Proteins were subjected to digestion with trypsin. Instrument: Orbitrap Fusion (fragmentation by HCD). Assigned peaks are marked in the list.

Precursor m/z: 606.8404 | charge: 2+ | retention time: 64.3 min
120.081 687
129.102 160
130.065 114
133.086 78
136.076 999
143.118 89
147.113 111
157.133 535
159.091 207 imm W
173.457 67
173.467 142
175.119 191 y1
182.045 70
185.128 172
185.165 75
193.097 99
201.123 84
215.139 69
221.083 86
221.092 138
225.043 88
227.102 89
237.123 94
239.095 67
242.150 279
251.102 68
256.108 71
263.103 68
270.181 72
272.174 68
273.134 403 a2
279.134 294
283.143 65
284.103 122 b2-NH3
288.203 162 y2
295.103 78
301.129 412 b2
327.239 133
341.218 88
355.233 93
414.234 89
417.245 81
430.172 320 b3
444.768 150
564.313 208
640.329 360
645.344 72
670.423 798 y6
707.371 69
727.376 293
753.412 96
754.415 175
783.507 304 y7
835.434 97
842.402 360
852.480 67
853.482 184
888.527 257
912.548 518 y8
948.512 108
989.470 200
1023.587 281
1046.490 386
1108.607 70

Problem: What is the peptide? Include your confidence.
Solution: WNELPTALLR (prob. 0.98)